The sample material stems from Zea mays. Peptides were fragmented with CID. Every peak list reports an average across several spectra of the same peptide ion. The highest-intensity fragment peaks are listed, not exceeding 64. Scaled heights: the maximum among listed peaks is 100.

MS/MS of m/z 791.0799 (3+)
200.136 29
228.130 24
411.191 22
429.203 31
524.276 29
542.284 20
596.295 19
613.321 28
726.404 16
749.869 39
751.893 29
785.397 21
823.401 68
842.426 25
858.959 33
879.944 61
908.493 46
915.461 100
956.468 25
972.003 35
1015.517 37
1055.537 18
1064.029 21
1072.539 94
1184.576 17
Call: NINSLALFSNIEVNPRPDETK 99%
Modifications: none
Calculated mass: 2370.2179 Da
Intensity explained: 88%
Identified fragments: a2 = 200.136, b2 = 228.130, b4-H2O = 411.191, b4 = 429.203, b5-H2O = 524.276, b5 = 542.284, b6-NH3 = 596.295, b6 = 613.321, b7 = 726.404, y13(2+) = 749.869, precursor-NH3(3+) = 785.397, y14(2+) = 823.401, y7 = 842.426, y15(2+) = 879.944, y16(2+) = 915.461, y8 = 956.468, y17(2+) = 972.003, y18(2+) = 1015.517, y9 = 1055.537, y19-NH3(2+) = 1064.029, y19(2+) = 1072.539, y10 = 1184.576